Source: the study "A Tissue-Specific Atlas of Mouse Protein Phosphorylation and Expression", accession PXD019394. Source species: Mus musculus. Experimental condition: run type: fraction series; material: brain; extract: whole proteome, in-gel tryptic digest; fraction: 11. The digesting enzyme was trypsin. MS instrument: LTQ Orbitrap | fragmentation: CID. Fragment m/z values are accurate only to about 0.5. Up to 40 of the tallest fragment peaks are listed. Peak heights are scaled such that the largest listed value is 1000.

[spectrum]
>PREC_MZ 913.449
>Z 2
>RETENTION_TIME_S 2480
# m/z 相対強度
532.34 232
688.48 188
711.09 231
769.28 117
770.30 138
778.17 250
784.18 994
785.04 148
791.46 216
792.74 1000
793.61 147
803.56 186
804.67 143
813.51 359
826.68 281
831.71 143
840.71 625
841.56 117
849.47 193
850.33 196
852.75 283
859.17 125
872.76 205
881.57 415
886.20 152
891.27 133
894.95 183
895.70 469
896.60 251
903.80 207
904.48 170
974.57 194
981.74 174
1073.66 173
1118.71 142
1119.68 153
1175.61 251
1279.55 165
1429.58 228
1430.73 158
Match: LEYGGMGHEVQVEHIK
Assignment confidence: secure, 99%
Modified residues: none
Calculated monoisotopic mass: 1824.8829 Da
Intensity explained: 42%
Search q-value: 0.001
From protein: Carboxymethylenebutenolidase homolog (Cmbl, Q8R1G2)
Neutral mass: 1824.883 Da
Order not fixed by the main ion series: L1-E2, G4-M6, Q11-H14
Interpreted peaks: 792.74 y(14)^2, 784.18 b(14)^2, 840.71 b(15)^2, 852.75 y(7), 1175.61 y(10), 711.09 y(13)^2, 974.57 b(9), 981.74 y(8), 1073.66 b(10), 904.48 parent-18^2, 1118.71 y(9)